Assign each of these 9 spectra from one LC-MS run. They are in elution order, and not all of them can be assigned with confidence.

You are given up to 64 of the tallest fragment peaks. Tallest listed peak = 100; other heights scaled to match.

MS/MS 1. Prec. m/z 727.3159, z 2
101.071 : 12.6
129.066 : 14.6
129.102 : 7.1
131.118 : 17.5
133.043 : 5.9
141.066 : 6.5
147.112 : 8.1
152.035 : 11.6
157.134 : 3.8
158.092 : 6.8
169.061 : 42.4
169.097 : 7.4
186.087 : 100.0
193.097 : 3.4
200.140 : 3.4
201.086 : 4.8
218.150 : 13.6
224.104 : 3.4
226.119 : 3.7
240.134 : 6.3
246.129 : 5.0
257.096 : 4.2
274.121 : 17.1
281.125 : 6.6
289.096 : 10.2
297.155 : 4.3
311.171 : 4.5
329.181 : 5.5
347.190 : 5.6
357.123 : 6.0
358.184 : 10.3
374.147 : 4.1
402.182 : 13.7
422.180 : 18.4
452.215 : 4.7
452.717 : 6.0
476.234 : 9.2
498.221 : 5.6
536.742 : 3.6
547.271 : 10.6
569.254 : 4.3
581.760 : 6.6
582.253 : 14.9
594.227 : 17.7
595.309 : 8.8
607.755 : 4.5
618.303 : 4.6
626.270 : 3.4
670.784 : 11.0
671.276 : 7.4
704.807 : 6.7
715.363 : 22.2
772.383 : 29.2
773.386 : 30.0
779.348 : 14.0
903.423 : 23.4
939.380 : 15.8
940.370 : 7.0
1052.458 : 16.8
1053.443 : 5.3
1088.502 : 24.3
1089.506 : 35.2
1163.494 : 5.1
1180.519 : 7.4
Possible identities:
1) LC(+57.02)QLC(+57.02)K(+57.02)GDC(+57.02)SR	40%
Fragment matches:
101.07: imm(Q)
133.04: imm(C(cam))
158.09: y_1-NH3
246.13: a_2
274.12: b_2
402.18: b_3
422.18: y_3
581.76: y_9-H2O++
582.25: y_9-NH3++
594.23: y_5
670.78: y_10++
779.35: y_6
939.38: y_7
1052.46: y_8
1163.49: y_9-NH3
1180.52: y_9

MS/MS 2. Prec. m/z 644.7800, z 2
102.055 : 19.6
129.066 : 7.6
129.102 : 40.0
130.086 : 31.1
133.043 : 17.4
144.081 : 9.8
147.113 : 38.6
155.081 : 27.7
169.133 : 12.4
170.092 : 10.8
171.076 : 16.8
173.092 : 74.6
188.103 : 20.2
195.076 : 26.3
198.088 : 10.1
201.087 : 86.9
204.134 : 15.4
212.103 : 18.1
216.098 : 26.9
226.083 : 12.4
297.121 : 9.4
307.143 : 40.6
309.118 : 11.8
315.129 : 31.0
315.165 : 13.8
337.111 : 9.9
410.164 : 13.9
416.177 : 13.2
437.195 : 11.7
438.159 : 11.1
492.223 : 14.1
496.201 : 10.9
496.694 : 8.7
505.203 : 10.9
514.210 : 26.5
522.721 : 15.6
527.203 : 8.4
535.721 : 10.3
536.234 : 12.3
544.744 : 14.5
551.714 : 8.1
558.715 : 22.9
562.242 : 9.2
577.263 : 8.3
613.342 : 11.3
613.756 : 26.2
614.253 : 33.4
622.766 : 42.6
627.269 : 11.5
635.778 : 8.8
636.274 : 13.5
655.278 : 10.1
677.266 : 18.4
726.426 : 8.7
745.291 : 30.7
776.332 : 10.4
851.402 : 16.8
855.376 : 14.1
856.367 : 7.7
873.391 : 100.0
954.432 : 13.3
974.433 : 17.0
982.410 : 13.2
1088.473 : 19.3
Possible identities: unassigned

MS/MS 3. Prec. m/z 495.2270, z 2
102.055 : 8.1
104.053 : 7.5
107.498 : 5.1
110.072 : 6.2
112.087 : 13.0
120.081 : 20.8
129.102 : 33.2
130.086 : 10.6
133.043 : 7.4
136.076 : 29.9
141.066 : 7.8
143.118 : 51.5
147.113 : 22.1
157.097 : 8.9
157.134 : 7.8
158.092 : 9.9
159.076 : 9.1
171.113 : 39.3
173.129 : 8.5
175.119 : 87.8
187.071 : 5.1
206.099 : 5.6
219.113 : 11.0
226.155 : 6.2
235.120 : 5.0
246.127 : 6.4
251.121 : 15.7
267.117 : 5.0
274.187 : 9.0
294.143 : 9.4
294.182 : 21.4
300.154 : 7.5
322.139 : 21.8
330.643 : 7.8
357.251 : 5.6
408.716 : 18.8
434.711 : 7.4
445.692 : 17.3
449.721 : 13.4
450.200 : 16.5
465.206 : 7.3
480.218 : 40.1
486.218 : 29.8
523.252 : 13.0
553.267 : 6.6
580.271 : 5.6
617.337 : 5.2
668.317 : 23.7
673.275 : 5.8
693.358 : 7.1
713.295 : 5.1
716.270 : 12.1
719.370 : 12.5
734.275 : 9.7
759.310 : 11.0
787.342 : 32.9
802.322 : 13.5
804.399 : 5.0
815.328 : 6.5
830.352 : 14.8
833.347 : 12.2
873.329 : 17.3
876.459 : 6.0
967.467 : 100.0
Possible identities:
1) VAEFSC(+57.02)VR and a sodium ion in place of a proton (+21.982 Da), position not fixed by the fragments	90%
Fragment matches:
112.09: imm(R-NH3)
120.08: imm(F)
133.04: imm(C(cam))
143.12: a_2
158.09: y_1-NH3
171.11: b_2
175.12: y_1
274.19: y_2
294.14: a_3
322.14: b_3
445.69: y_7++
486.22: prec-H2O++
668.32: y_5
716.27: b_6
787.34: a_7
802.32: y_6-NH3
815.33: b_7

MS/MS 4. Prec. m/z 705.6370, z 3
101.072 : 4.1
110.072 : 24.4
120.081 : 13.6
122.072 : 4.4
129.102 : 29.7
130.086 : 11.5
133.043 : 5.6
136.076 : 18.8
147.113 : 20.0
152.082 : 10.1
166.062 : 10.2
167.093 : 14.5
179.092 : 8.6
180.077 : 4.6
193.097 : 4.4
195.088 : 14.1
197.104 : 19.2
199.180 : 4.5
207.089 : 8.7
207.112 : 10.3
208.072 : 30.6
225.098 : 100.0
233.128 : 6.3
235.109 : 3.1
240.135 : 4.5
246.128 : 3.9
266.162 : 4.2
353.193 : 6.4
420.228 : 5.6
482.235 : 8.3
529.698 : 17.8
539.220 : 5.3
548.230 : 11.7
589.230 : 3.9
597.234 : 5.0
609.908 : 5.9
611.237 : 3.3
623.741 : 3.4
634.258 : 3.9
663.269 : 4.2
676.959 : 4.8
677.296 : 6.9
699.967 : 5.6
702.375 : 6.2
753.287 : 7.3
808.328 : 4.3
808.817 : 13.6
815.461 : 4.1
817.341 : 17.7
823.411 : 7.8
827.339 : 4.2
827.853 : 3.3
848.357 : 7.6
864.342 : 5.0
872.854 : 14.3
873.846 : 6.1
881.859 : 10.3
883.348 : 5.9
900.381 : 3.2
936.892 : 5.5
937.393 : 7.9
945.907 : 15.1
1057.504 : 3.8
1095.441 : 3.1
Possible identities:
1) SHKEPYYDYAGAFQC(+57.02)LK + a calcium ion in place of two protons (+37.947 Da) (site open)	90%
Fragment matches:
101.07: imm(Q)
110.07: imm(H)
120.08: imm(F)
129.10: y_1-H2O
130.09: y_1-NH3
133.04: imm(C(cam))
136.08: imm(Y)
147.11: y_1
197.10: a_2
207.09: b_2-H2O
207.11: int(YA-CO)
225.10: b_2
235.11: int(YA)
266.16: int(HK)
353.19: b_3
420.23: y_3
482.24: b_4
529.70: b_8++
597.23: y_10-NH3++
699.97: prec-NH3+++
808.33: y_13-H2O++
808.82: y_13-NH3++
817.34: y_13++
823.41: y_7
872.85: y_14-H2O++
881.86: y_14++
936.89: y_15-H2O++
937.39: y_15-NH3++
945.91: y_15++
1057.50: y_9

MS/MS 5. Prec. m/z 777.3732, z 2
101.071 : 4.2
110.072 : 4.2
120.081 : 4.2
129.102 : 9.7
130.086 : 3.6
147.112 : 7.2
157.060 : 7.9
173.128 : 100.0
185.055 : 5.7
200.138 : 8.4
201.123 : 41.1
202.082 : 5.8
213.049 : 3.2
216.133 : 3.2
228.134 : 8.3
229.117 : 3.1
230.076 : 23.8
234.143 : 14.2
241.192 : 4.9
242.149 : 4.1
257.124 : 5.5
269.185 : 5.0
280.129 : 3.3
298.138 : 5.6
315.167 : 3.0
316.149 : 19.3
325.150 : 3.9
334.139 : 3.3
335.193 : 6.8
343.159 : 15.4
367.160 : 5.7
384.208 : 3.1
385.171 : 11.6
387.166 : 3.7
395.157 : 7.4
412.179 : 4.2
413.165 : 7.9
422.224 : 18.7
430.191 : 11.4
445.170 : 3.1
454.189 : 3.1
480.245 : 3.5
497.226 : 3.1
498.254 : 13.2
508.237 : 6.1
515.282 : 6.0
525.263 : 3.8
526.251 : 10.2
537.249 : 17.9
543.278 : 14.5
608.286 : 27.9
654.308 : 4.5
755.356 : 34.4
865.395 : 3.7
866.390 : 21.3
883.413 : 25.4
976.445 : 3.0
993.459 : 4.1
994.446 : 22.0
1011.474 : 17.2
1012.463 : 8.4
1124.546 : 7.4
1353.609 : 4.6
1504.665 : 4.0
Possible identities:
1) SLDNLQQFADSTSK	99%
Molecular formula: C65H104N18O26 | Precursor error: -3.3 ppm | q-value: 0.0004 | Order not fixed by the main ion series: S1-L2
Fragment matches:
101.07: imm(Q)
120.08: imm(F)
129.10: y_1-H2O
130.09: y_1-NH3
147.11: y_1
173.13: a_2
200.14: int(NL-CO)
201.12: b_2
202.08: int(DN-CO)
216.13: y_2-H2O
228.13: int(NL)
229.12: int(LD)
230.08: int(DN)
234.14: y_2
242.15: int(LQ)
257.12: int(QQ)
298.14: b_3-H2O
316.15: b_3
334.14: int(FAD)
335.19: y_3
343.16: int(LDN)
412.18: b_4-H2O
413.17: b_4-NH3
422.22: y_4
430.19: b_4
515.28: a_5
525.26: b_5-H2O
526.25: b_5-NH3
537.25: y_5
543.28: b_5
608.29: y_6
654.31: b_6-NH3
755.36: y_7
865.40: y_8-H2O
866.39: y_8-NH3
883.41: y_8
993.46: y_9-H2O
994.45: y_9-NH3
1011.47: y_9
1124.55: y_10
1353.61: y_12

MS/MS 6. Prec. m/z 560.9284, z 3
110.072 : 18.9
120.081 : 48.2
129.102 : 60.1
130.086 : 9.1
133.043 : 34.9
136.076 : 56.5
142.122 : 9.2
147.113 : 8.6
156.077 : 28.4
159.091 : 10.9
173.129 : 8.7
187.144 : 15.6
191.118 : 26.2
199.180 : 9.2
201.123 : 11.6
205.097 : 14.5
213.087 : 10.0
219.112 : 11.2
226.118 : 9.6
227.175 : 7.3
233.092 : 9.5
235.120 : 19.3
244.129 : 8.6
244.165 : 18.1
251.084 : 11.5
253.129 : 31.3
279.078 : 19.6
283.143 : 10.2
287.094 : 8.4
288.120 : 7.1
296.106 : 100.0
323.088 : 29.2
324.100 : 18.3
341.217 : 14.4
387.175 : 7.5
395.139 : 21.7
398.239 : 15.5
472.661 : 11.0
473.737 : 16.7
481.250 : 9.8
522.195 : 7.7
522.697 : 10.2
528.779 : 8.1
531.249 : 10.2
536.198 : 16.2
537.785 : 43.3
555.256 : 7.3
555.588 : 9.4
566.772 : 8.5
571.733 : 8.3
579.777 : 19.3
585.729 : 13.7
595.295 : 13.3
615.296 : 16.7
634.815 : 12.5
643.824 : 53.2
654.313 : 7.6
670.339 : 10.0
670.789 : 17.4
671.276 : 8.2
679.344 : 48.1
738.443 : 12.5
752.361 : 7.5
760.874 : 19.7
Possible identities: no reliable match

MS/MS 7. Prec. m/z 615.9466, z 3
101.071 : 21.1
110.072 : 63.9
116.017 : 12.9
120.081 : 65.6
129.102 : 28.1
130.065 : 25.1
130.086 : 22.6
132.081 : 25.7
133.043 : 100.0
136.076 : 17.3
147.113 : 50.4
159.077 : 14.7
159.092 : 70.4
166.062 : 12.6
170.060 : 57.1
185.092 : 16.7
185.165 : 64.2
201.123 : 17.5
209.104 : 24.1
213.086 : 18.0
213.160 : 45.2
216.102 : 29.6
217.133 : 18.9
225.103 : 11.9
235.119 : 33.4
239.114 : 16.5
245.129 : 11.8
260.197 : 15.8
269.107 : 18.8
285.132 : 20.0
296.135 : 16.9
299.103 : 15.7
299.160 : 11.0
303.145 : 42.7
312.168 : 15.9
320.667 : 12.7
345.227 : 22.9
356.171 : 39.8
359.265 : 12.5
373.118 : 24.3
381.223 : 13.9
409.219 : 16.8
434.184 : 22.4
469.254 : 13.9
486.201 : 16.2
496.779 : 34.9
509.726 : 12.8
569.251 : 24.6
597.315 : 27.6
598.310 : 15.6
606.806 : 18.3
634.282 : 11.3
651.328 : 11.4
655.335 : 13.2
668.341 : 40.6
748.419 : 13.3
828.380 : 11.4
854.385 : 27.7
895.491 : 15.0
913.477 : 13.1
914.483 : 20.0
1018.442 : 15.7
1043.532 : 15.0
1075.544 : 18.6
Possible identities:
1) AHFLQAC(+57.02)PDC(+57.02)LVMHF	99%
Molecular formula: C82H120N22O21S3 | Precursor error: +1.0 ppm | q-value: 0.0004 | Order not fixed by the main ion series: A1-H2, A6-C7, P8-V12, H14-F15
Fragment matches:
101.07: imm(Q)
110.07: imm(H)
120.08: imm(F)
133.04: imm(C(cam))
209.10: b_2
285.13: y_2-H2O
299.16: b_5++
303.15: y_2
356.17: b_3
373.12: int(C(+57.02)PD)
434.18: y_3
469.25: b_4
486.20: int(PDC(+57.02)L)
509.73: y_8++
597.32: b_5
651.33: b_6-NH3
828.38: b_7
1018.44: y_8

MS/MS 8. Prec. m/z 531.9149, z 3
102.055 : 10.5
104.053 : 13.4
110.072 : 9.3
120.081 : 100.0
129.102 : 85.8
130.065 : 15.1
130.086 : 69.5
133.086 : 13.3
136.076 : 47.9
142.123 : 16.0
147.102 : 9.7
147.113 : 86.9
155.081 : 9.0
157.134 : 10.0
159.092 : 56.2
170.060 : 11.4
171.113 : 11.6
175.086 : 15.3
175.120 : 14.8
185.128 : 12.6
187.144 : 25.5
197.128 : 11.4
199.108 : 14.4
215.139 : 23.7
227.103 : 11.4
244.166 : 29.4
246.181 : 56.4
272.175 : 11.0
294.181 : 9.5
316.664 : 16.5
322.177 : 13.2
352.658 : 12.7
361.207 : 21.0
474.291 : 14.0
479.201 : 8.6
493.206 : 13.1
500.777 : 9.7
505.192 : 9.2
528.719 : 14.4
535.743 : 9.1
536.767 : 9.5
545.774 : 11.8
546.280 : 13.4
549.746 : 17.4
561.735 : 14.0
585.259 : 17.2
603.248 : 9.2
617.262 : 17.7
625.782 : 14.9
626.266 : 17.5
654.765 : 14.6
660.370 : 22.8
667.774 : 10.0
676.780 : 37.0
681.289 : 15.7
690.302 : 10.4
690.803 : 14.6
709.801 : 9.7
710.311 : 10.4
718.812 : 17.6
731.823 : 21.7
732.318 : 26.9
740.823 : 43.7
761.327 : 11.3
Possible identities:
1) ITEINFVNEAMFK with a calcium ion in place of two protons (+37.947 Da) (unlocalised)	40%
Fragment matches:
102.06: imm(E)
104.05: imm(M)
120.08: imm(F)
129.10: y_1-H2O
130.09: y_1-NH3
147.11: y_1
187.14: a_2
197.13: b_2-H2O
215.14: b_2
294.18: y_2
617.26: y_10-NH3++
625.78: y_10++
690.30: y_11++
690.80: y_11++ iso1
731.82: y_12-H2O++
732.32: y_12-NH3++
740.82: y_12++

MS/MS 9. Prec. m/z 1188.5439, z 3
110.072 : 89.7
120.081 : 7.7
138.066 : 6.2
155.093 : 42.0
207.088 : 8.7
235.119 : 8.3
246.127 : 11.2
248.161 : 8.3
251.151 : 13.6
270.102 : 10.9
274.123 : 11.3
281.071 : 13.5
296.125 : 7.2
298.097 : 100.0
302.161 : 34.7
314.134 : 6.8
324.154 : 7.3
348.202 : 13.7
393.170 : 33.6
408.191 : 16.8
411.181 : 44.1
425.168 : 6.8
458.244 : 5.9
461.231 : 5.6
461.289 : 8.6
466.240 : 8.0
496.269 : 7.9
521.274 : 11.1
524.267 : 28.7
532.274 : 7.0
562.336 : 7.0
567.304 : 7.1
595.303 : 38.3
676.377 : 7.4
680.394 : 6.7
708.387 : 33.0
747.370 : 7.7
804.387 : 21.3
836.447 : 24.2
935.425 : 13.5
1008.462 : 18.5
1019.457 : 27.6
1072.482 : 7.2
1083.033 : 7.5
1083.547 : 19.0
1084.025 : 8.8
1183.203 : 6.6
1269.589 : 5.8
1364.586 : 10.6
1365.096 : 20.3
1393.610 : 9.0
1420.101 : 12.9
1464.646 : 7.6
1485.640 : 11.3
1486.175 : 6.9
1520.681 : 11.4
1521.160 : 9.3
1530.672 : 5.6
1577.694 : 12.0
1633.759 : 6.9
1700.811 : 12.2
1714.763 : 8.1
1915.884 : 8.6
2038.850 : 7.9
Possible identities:
1) HC(+57.02)ILAIQPDTEFTPPELDASSFHMGPELC(+57.02)TK + a sodium ion in place of a proton (+21.982 Da) (site open)	90%
Fragment matches:
110.07: imm(H)
120.08: imm(F)
246.13: int(C(+57.02)I-CO)
248.16: y_2
270.10: a_2
274.12: int(C(+57.02)I)
296.13: int(PDT-H2O)
298.10: b_2
314.13: int(PDT)
324.15: int(PPE)
393.17: b_3-H2O
408.19: y_3
411.18: b_3
458.24: b_8-H2O++
496.27: a_4
521.27: y_4
524.27: b_4
567.30: a_5
595.30: b_5
680.39: a_6
708.39: b_6
747.37: y_6
804.39: y_7
836.45: b_7
935.43: y_8
1019.46: y_18++
1072.48: y_9
1364.59: y_24++
1365.10: y_24++ iso1
1393.61: y_12
1420.10: y_25-NH3++
1464.65: y_13
1520.68: y_27++
1633.76: y_29++
1714.76: y_15

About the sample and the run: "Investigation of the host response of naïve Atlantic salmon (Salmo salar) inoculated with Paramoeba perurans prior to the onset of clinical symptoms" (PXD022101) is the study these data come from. Sample source (organism): Salmo salar. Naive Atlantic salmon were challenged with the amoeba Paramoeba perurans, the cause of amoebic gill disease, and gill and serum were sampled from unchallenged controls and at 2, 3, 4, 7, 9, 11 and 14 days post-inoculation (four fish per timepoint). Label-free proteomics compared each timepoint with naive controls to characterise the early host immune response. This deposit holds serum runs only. Conditions of this sample: material: blood serum. Digestion: trypsin. Fragment spectra were generated by HCD and measured on Q Exactive.